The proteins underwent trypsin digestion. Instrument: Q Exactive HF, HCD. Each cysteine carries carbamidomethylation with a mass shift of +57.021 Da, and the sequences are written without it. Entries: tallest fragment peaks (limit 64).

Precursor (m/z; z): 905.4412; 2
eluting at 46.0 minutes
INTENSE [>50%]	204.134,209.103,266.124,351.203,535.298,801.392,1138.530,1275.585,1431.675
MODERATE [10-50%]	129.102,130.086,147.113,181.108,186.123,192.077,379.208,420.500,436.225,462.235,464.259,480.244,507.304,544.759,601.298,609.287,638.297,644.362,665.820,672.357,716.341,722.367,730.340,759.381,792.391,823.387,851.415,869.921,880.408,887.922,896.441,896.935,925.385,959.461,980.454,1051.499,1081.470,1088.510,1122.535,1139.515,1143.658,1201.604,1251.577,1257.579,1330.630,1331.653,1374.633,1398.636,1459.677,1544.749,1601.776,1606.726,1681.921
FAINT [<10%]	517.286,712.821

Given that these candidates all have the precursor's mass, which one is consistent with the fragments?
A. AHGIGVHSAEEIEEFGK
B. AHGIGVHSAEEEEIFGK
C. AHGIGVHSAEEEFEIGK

Answer: A

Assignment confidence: almost certain
Interpreted peaks: 129.102 -> y1-H2O | 130.086 -> y1-NH3 | 147.113 -> y1 | 181.108 -> a2 | 186.123 -> y2-H2O | 204.134 -> y2 | 209.103 -> b2 | 266.124 -> b3 | 351.203 -> y3 | 379.208 -> b4 | 436.225 -> b5 | 462.235 -> y4-H2O | 480.244 -> y4 | 507.304 -> a6 | 517.286 -> b6-H2O | 535.298 -> b6 | 544.759 -> b11++ | 601.298 -> b12++ | 609.287 -> y5 | 638.297 -> y11++ | 644.362 -> a7 | 665.820 -> b13++ | 672.357 -> b7 | 716.341 -> y13++ | 722.367 -> y6 | 730.340 -> b14++ | 759.381 -> b8 | 792.391 -> y15-H2O++ | 801.392 -> y15++ | 823.387 -> b16-H2O++ | 851.415 -> y7 | 869.921 -> y16++ | 896.441 -> p-H2O++ | 896.935 -> p-NH3++ | 959.461 -> b10 | 980.454 -> y8 | 1051.499 -> y9 | 1088.510 -> b11 | 1138.530 -> y10 | 1201.604 -> b12 | 1257.579 -> y11-H2O | 1275.585 -> y11 | 1330.630 -> b13 | 1431.675 -> y13 | 1459.677 -> b14 | 1544.749 -> y14 | 1601.776 -> y15